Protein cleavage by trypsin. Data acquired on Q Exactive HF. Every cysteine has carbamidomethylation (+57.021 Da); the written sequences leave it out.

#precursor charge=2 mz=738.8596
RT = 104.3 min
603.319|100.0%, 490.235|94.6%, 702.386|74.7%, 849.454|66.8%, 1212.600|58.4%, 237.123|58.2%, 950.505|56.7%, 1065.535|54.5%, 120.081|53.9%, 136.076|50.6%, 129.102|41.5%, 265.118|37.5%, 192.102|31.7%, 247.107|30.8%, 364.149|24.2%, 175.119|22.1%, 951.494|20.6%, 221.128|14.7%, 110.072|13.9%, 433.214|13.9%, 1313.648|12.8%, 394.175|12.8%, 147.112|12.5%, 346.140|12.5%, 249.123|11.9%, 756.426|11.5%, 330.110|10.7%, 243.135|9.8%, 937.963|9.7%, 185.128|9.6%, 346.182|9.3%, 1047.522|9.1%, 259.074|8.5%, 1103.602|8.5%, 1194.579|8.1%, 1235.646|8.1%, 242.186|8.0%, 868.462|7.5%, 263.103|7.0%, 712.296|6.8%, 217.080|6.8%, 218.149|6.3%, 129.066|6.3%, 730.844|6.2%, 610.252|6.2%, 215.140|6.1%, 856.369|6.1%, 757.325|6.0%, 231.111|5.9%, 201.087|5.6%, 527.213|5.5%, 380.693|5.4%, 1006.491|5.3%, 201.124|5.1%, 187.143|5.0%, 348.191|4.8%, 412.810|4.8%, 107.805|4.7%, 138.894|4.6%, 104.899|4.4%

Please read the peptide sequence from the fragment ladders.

Neutral precursor mass: 1475.705 Da, from m/z 738.8596 at charge 2+.

y series from the C-terminal end, starting value H2O + H+ (19.018):
y1 175.119: +156.101 = R
y3 346.182: +171.063 = maybe G + N; order not shown
y4 433.214: +87.032 = S
y5 490.235: +57.021 = G
y6 603.319: +113.084 = L/I
y7 702.386: +99.067 = V
y8 849.454: +147.068 = F
y9 950.505: +101.051 = T
y10 1065.535: +115.030 = D
y11 1212.600: +147.065 = F
y12 1313.648: +101.048 = T
Subtracting the last y ion from MH+: 163.06 = Y

b ions: N-terminus first, starting mass one proton (1.007):
b2 265.118: +264.111 = maybe T + Y; order not shown
b4 527.213: +262.095 = maybe D + F, or M + M; order not shown

So far the sequence reads YTFDTFVLGS[171.063 Da]R, with masses in place of the unread parts. Any L could be I.

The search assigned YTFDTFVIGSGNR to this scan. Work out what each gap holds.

The gap of 171.063 is GN, calculated 171.064.
Peptide mass: 1475.704 Da (calculated).

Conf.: 99%
Fragment ions:
120.081 → F immonium
136.076 → Y immonium
175.119 → y1
217.080 → internal-DT
221.128 → internal-TF-CO
231.111 → internal-TF-H2O
237.123 → a2
247.107 → b2-H2O
249.123 → internal-TF
263.103 → internal-FD
265.118 → b2
346.140 → internal-TFD-H2O
346.182 → y3
348.191 → internal-TFV
364.149 → internal-TFD
394.175 → b3-H2O
433.214 → y4
490.235 → y5
527.213 → b4
603.319 → y6
610.252 → b5-H2O
702.386 → y7
757.325 → b6-H2O
849.454 → y8
950.505 → y9
1047.522 → y10-H2O
1065.535 → y10
1194.579 → y11-H2O
1212.600 → y11
1313.648 → y12